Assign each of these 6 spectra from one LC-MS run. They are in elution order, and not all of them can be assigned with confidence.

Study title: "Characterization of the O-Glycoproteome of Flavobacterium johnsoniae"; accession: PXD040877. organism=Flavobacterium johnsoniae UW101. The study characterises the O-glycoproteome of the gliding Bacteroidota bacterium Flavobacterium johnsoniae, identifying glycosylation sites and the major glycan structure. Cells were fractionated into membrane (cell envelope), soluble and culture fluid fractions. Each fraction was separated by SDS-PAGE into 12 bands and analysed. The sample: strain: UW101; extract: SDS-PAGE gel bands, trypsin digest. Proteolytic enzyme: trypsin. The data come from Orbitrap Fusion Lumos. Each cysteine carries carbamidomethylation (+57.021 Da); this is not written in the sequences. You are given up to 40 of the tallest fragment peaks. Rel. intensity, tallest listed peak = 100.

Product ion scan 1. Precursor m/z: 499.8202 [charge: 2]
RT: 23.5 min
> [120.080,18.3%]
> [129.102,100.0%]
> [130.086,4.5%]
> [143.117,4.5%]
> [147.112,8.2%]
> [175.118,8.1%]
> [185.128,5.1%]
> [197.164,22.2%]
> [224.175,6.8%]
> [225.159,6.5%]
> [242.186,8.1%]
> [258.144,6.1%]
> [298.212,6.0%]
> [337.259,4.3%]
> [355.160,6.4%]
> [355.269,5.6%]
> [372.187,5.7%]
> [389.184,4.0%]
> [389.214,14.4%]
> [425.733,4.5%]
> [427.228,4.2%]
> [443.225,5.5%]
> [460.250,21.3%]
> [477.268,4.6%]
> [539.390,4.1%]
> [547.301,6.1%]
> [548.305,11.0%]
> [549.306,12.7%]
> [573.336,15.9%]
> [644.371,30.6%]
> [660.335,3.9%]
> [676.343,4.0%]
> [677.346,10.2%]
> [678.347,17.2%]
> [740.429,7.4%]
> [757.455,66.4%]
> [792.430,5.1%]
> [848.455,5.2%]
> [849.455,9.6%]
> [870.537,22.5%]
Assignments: [(147.112, "y_1 +K"), (389.214, "y_3 +NQ"), (460.250, "y_4 +A"), (573.336, "y_5 +I"), (644.371, "y_6 +A"), (757.455, "y_7 +I"), (870.537, "y_8 +I"), (242.186, "b_2 +KI"), (355.269, "b_3 +I"), (539.390, "b_5 +AI"), (129.102, "y_1-H2O"), (130.086, "y_1-NH3"), (258.144, "y_2-NH3"), (372.187, "y_3-NH3"), (443.225, "y_4-NH3"), (740.429, "y_7-NH3"), (224.175, "b_2-H2O"), (225.159, "b_2-NH3"), (337.259, "b_3-H2O"), (185.128, "internal IA"), (298.212, "internal IIA"), (427.228, "internal IANQ")]
Call: KIIAIANQK, probability 99%
Explained intensity: 69%
Precursor neutral mass: 997.626 Da
Peptide ends: one end was not made by the enzyme

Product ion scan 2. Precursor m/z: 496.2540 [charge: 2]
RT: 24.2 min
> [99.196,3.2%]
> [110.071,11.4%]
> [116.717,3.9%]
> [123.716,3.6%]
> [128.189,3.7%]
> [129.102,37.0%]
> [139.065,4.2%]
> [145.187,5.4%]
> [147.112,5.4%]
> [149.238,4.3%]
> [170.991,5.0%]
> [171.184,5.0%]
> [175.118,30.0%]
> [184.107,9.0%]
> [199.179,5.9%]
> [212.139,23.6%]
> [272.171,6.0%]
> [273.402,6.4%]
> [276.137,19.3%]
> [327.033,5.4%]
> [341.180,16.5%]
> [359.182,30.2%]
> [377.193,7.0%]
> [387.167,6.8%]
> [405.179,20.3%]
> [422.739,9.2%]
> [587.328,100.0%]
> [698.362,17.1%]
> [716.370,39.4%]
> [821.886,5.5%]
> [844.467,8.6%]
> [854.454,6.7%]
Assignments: [(175.118, "y_1 +R"), (377.193, "y_2 +W[Oxidation]"), (587.328, "y_4 +PI"), (716.370, "y_5 +E"), (844.467, "y_6 +K"), (422.739, "y_6++"), (276.137, "b_2 +M[Oxidation]K"), (405.179, "b_3 +E"), (359.182, "y_2-H2O"), (698.362, "y_5-H2O"), (212.139, "b_2-CH4SO"), (341.180, "b_3-CH4SO"), (387.167, "b_3-H2O")]
Call: M[Oxidation]KEPIW[Oxidation]R, probability 75%
Precursor neutral mass: 990.493 Da

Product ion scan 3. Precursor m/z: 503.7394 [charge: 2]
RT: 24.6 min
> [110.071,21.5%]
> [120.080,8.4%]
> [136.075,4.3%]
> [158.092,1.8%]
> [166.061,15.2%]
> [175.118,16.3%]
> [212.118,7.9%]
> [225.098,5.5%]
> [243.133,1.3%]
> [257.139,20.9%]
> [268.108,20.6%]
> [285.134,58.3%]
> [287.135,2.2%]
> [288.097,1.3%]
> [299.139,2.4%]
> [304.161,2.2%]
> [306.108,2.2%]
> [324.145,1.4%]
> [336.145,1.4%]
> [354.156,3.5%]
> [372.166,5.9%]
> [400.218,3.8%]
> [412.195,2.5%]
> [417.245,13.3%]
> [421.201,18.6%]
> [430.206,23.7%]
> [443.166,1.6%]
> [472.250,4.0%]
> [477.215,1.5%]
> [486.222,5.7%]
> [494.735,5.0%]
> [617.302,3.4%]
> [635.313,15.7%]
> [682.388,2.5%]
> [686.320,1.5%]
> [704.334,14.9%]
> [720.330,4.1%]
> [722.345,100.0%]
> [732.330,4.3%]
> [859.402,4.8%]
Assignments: [(175.118, "y_1 +R"), (304.161, "y_2 +E"), (417.245, "y_3 +L"), (635.313, "y_4 +W[Dioxidation]"), (722.345, "y_5 +S"), (859.402, "y_6 +H"), (430.206, "y_6++"), (285.134, "b_2 +FH"), (372.166, "b_3 +S"), (158.092, "y_1-NH3"), (287.135, "y_2-NH3"), (400.218, "y_3-NH3"), (617.302, "y_4-H2O"), (704.334, "y_5-H2O"), (421.201, "y_6-H2O++"), (354.156, "b_3-H2O"), (257.139, "a_2"), (494.735, "precursor-H2O++"), (225.098, "internal HS"), (243.133, "internal LE"), (288.097, "internal SW[Dioxidation]-H2O"), (306.108, "internal SW[Dioxidation]"), (443.166, "internal HSW[Dioxidation]"), (110.071, "Imm-H"), (120.080, "Imm-F")]
Call: FHSW[Dioxidation]LER, probability 90%
Explained intensity: 82%
Precursor neutral mass: 1005.464 Da

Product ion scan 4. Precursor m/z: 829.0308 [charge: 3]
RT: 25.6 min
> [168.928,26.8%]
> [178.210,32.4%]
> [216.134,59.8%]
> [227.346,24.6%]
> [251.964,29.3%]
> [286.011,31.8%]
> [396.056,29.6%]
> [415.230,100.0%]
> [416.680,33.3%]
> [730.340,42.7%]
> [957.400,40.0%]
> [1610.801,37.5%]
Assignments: [(415.230, "y_4"), (730.340, "y_7 +DAE"), (957.400, "y_18++"), (216.134, "b_2 +SK")]
Call: SKAN[Deamidated]GLCCGAGGAQM[Oxidation]FKDAEPGNK, probability 60%
Precursor neutral mass: 2484.071 Da

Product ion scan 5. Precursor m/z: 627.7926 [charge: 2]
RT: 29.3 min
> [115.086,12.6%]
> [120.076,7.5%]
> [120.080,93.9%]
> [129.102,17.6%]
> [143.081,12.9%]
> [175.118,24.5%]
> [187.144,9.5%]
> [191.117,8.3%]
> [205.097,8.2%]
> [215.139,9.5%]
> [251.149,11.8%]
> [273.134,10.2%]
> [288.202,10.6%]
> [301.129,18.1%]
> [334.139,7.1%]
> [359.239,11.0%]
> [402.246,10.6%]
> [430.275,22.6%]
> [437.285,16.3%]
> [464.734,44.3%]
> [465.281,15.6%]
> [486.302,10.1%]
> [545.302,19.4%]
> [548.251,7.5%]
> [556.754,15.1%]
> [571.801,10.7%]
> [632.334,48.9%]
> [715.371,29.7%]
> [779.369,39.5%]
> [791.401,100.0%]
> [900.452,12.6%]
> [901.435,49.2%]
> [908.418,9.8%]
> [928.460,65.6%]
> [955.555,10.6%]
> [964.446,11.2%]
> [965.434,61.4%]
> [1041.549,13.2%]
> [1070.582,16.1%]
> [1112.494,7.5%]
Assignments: [(175.118, "y_1 +R"), (288.202, "y_2 +L"), (359.239, "y_3 +A"), (430.275, "y_4 +A"), (545.302, "y_5 +D"), (632.334, "y_6 +S"), (779.369, "y_7 +M[Oxidation]"), (908.418, "y_8 +Q[Deamidated]"), (965.434, "y_9 +G"), (1112.494, "y_10 +F"), (556.754, "y_10++"), (143.081, "b_2 +AA"), (715.371, "y_7-CH4SO"), (901.435, "y_9-CH4SO"), (115.086, "a_2"), (205.097, "internal FG"), (334.139, "internal FGQ[Deamidated]"), (120.080, "Imm-F")]
Call: AAFGQ[Deamidated]M[Oxidation]SDAALR, probability 99%
Explained intensity: 53%
Precursor neutral mass: 1253.571 Da

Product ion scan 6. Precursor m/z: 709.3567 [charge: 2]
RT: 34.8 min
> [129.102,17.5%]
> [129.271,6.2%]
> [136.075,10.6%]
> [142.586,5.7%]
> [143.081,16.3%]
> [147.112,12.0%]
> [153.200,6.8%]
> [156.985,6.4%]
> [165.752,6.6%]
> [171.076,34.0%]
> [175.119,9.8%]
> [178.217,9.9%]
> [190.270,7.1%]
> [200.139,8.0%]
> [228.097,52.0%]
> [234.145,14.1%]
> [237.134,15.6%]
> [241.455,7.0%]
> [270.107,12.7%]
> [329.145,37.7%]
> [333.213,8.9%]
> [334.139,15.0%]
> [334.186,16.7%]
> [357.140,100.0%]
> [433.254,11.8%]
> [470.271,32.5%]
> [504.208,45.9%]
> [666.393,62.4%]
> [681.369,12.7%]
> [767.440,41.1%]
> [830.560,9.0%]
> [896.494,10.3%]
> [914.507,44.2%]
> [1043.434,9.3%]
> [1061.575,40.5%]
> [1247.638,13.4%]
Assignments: [(147.112, "y_1 +K"), (234.145, "y_2 +S"), (333.213, "y_3 +V"), (470.271, "y_4 +H"), (666.393, "y_6 +PV"), (767.440, "y_7 +T"), (914.507, "y_8 +F"), (1061.575, "y_9 +F"), (1247.638, "y_11 +GE"), (171.076, "b_2 +[Delta:H(2)C(2)]-SG"), (228.097, "b_3 +G"), (357.140, "b_4 +E"), (504.208, "b_5 +F"), (129.102, "y_1-H2O"), (896.494, "y_8-H2O"), (143.081, "a_2"), (329.145, "a_4"), (237.134, "internal VH"), (334.139, "internal GEF"), (334.186, "internal PVH"), (433.254, "internal PVHV")]
Call: [Delta:H(2)C(2)]-SGGEFFTPVHVSK, probability 90%
Explained intensity: 83%
Precursor neutral mass: 1416.699 Da